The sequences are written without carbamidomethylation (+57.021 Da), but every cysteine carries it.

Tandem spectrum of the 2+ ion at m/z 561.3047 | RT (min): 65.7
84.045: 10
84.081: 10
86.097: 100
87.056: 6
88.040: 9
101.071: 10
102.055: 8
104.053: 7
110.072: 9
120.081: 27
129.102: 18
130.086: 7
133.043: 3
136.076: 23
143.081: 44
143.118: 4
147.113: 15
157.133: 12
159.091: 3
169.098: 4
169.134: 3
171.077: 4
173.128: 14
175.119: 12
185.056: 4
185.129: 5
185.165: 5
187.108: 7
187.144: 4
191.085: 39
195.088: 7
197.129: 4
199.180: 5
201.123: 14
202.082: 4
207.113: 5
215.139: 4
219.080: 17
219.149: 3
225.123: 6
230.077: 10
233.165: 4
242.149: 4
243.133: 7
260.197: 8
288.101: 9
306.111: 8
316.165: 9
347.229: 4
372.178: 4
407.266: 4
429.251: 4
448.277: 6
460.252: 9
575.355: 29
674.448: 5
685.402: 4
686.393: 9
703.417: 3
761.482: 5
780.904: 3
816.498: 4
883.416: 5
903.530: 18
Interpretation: SMSLQPAFIK (confidence 99%)
Chemical formula: C51H84N12O14S
Monoisotopic mass: 1120.5951 Da
Mass error: -0.2 ppm
Matched intensity: 60%
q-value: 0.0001
Protein match: Methionine aminopeptidase 2 (GL50803_0086600, A0A644F510)
Organism: Giardia intestinalis
Precursor neutral mass: 1120.595 Da
Residues the ladder does not order: S1-M2, P6-A7
Annotation:
  147.113 y1
  260.197 y2
  407.266 y3
  575.355 y5
  703.417 y6
  816.498 y7
  903.530 y8
  219.080 b2
  306.111 b3
  129.102 y1-H2O
  130.086 y1-NH3
  686.393 y6-NH3
  288.101 b3-H2O
  191.085 a2
  169.098 PA internal
  173.128 SL-CO internal
  201.123 SL internal
  242.149 LQ internal
  316.165 PAF internal
  429.251 PAFI internal
  84.045 imm Q-NH3
  84.081 imm K-NH3
  86.097 imm L/I
  101.071 imm Q
  104.053 imm M
  120.081 imm F

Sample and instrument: Origin (species): Giardia lamblia ATCC 50803. The sample: material: trophozoite cells; medium: TYI-S-33; strain: WB-C6; genotype: parental, metronidazole sensitive. enzyme=trypsin. Fragmentation was carried out by HCD, with Q Exactive Plus as the instrument.